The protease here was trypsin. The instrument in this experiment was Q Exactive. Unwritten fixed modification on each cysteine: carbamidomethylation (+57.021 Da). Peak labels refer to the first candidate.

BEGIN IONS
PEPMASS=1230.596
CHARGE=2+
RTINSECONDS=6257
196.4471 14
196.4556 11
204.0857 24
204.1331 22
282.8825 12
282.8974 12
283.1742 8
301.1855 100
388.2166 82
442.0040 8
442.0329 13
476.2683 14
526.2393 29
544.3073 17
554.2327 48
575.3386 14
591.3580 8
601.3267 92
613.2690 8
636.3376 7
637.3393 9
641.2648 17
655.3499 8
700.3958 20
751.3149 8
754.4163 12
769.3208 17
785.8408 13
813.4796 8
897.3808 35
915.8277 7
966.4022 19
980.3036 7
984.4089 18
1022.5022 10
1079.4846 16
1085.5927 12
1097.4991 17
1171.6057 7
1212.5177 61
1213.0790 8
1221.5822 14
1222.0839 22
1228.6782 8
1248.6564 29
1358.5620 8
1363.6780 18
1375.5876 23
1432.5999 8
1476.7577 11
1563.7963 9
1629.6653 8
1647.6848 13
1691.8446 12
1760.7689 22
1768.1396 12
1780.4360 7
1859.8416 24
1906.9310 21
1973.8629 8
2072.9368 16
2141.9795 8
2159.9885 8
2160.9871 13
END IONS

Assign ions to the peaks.
mz,ion
301.1855,y3
601.3267,y7
388.2166,y4
1212.5177,b11
554.2327,b5
897.3808,b8
526.2393,a5
1248.6564,y13
1859.8416,b17
1375.5876,b12
204.1331,y2
1222.0839,p-NH3^2
1760.7689,b16
1906.9310,y19
700.3958,y8
966.4022,b9-H2O
984.4089,b9
1363.6780,y14
1097.4991,b10
641.2648,b6
544.3073,y6
769.3208,b7
1079.4846,b10-H2O
2072.9368,b20
1221.5822,p-H2O^2
2160.9871,b21+i
1647.6848,b15
1085.5927,y12
1691.8446,y17
1476.7577,y15
1022.5022,y20^2
1563.7963,y16
1973.8629,b19
751.3149,b7-H2O
1432.5999,b13
1629.6653,b15-H2O
813.4796,y9
2159.9885,b21
1358.5620,b12-NH3
283.1742,y3-H2O
2141.9795,b21-H2O
613.2690,a6

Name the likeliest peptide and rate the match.
[-17.0265]-QGTFHSQQSLDYGSQLVGGVSPGK
Reliability: high

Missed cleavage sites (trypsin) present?
Zero.

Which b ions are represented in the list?
b5, b6, b7, b8, b9, b10, b11, b12, b13, b15, b16, b17, b19, b20 and b21.

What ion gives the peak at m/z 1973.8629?
Ion: b19. m/z: 1973.8629. Corresponds to the first 19 residues (QGTFHSQQSLDYGSQLVGG), charge 1+.